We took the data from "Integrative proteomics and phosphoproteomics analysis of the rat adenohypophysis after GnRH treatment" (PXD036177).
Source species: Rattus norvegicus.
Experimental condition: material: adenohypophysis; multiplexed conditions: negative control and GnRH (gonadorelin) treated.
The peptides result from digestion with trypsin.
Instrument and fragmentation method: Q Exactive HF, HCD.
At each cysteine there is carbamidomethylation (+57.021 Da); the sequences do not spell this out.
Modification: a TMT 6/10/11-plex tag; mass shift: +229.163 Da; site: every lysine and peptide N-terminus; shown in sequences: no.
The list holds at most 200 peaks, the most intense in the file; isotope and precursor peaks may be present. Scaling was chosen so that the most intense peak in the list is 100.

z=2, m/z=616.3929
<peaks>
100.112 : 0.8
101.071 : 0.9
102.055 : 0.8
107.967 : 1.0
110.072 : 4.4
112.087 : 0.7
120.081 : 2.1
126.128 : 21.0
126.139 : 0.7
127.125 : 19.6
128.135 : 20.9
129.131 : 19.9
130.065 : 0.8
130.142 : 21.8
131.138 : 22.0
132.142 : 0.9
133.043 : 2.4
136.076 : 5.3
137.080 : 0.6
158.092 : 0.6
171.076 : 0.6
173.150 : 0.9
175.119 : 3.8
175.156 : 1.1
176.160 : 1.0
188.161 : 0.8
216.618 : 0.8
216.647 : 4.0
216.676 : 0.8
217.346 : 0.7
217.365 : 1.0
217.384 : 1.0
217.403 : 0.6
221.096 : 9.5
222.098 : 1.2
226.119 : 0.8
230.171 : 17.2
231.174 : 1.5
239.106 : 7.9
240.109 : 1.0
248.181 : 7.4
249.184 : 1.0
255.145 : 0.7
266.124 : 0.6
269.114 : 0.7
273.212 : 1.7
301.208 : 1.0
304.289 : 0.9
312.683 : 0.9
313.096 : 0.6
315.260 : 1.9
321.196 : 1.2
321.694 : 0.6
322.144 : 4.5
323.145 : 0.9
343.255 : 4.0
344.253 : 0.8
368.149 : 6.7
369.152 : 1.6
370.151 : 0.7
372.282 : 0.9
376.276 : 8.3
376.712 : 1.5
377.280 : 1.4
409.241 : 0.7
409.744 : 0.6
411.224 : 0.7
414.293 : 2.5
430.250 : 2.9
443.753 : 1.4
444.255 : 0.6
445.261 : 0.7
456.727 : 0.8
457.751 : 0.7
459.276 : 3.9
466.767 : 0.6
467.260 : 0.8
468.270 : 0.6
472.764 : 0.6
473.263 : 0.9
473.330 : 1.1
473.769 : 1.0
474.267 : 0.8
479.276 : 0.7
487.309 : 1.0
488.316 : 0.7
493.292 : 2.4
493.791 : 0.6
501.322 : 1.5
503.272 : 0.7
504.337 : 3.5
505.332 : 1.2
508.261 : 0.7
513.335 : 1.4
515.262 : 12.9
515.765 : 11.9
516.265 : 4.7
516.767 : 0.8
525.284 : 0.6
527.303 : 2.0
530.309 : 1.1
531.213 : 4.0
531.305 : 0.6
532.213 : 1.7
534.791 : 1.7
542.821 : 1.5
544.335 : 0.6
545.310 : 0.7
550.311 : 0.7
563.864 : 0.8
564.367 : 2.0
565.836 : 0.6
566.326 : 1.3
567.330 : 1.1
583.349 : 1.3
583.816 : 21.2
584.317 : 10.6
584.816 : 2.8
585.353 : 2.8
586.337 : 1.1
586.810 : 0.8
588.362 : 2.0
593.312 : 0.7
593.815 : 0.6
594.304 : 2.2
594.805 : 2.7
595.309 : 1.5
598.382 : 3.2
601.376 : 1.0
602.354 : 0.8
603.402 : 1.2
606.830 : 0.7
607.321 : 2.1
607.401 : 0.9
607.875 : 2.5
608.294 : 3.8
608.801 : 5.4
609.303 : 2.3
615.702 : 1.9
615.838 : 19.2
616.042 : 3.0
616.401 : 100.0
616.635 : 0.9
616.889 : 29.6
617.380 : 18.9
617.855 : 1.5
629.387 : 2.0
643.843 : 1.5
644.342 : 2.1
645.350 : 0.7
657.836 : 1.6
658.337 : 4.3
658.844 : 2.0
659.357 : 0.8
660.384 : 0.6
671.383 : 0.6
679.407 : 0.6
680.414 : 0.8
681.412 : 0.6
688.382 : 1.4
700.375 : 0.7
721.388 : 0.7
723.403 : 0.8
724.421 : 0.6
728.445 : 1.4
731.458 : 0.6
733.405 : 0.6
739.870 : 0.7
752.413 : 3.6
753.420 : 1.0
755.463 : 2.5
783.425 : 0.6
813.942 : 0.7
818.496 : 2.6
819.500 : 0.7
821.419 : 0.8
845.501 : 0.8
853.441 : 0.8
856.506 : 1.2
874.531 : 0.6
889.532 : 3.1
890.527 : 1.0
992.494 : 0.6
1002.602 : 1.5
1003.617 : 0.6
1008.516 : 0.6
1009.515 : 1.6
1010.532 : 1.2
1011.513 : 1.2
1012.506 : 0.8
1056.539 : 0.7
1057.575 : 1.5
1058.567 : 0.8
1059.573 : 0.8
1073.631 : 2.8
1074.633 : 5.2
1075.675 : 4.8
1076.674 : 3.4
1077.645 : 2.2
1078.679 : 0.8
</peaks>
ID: LASQVQK, 0.90
Modifications: only the fixed ones; Formula: C49[13C]8H100N12[15N]2O15; Calculated mass: 1230.7702 Da; Precursor error: +0.9 ppm; Matched intensity: 28%; From protein: Exosome complex component 10 (Exosc10, D4A1X2); Residues: 726-732; Species: Rattus norvegicus; Neutral mass: 1230.771 Da; Order not fixed by the main ion series: none
Assignments: 101.071: Imm-Q | 126.128: reporter | 127.125: reporter | 128.135: reporter | 129.131: reporter | 130.142: reporter | 131.138: reporter | 132.142: reporter isotope | 230.171: whole tag | 231.174: whole tag isotope | 315.260: a1 | 343.255: b1 | 376.276: y1 | 377.280: y1 isotope | 414.293: b2 | 473.330: a3 | 487.309: y2-NH3 | 488.316: y2-NH3 isotope | 501.322: b3 | 504.337: y2 | 603.402: y3 | 607.875: precursor-NH3(2+) | 629.387: b4 | 728.445: b5 | 731.458: y4 | 818.496: y5 | 819.500: y5 isotope | 856.506: b6 | 889.532: y6